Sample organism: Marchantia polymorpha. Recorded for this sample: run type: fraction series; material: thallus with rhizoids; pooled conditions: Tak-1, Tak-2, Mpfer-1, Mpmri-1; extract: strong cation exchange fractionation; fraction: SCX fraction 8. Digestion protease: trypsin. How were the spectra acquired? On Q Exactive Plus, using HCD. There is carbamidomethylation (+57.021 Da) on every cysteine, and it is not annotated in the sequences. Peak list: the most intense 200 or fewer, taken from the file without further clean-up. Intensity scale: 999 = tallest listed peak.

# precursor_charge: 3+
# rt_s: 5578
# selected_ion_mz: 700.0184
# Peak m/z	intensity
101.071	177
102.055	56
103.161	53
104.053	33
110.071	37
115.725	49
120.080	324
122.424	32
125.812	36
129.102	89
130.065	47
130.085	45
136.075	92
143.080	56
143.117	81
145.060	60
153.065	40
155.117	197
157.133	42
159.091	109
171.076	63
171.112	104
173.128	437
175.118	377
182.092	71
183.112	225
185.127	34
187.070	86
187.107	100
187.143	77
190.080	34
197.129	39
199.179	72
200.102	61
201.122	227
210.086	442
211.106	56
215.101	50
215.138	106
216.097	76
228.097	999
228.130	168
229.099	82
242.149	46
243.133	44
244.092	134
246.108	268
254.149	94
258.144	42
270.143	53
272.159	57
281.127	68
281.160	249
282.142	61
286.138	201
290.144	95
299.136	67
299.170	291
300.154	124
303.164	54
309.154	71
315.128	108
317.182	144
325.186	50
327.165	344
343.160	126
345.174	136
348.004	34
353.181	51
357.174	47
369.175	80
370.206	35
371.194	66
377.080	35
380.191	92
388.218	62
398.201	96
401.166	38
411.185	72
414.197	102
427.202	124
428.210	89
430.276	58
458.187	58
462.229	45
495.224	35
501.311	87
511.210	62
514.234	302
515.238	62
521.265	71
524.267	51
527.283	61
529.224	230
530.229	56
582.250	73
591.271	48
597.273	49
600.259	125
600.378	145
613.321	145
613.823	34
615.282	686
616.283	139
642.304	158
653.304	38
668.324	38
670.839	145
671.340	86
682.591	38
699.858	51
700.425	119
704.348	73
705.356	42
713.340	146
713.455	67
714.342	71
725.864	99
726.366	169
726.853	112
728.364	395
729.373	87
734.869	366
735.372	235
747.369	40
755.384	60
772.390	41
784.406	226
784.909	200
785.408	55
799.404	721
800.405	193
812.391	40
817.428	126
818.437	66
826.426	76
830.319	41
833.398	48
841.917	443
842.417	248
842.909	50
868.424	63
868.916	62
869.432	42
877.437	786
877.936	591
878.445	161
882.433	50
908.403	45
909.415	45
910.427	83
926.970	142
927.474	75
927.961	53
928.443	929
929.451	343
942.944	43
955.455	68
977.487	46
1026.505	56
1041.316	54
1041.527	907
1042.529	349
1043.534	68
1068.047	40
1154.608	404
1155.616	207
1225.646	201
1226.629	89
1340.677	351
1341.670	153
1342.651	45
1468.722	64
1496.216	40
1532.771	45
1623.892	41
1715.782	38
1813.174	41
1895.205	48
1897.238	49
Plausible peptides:
- GSTVADVQDALLEAITSHDR (firm)
Modified residues: none
Monoisotopic mass: 2097.0338 Da
Explained intensity: 70%
Bond coverage: 18 of 19
Observed mass: 2097.033 Da
Residues the ladder does not order: G1-S2
Marked peaks: 175.118: y1, 290.144: y2, 427.202: y3, 514.234: y4, 615.282: y5, 728.364: y6, 799.404: y7, 928.443: y8, 1041.527: y9, 521.265: y9²⁺, 1154.608: y10, 1225.646: y11, 613.321: y11²⁺, 1340.677: y12, 670.839: y12²⁺, 1468.722: y13, 734.869: y13²⁺, 784.406: y14²⁺, 841.917: y15²⁺, 877.437: y16²⁺, 926.970: y17²⁺, 977.487: y18²⁺, 145.060: b2, 246.108: b3, 345.174: b4, 597.273: y5-H2O, 299.136: y5-H2O²⁺, 910.427: y8-H2O, 725.864: y13-H2O²⁺, 833.398: y15-NH3²⁺, 868.424: y16-H2O²⁺, 228.097: b3-H2O, 327.165: b4-H2O, 398.201: b5-H2O, 317.182: a4, 143.117: internal VA-CO, 157.133: internal AL-CO, 171.112: internal VA, 173.128: internal TV-CO, 183.112: internal TV-H2O, 185.127: internal AL, 187.070: internal AD, 187.107: internal DV-CO, 187.143: internal IT-CO, 197.129: internal IT-H2O, 201.122: internal TV, 215.101: internal DV, 215.138: internal IT, 216.097: internal QD-CO, 243.133: internal LE, 244.092: internal QD, 254.149: internal TVA-H2O, 272.159: internal TVA, 286.138: internal VAD, 300.154: internal DAL, 315.128: internal QDA, 343.160: internal DVQ, 414.197: internal ADVQ, 428.210: internal QDAL, 458.187: internal DVQD, 101.071: immonium Q, 102.055: immonium E, 110.071: immonium H, 229.099: b3-H2O isotope, 515.238: y4 isotope, 613.823: y11²⁺ isotope, 616.283: y5 isotope, 671.340: y12²⁺ isotope, 726.366: y13-H2O²⁺ isotope, 729.373: y6 isotope, 735.372: y13²⁺ isotope, 784.909: y14²⁺ isotope, 785.408: y14²⁺ 2nd isotope, 800.405: y7 isotope, 842.417: y15²⁺ isotope, 877.936: y16²⁺ isotope, 878.445: y16²⁺ 2nd isotope, 927.474: y17²⁺ isotope, 929.451: y8 isotope, 1042.529: y9 isotope, 1043.534: y9 2nd isotope, 1155.616: y10 isotope, 1341.670: y12 isotope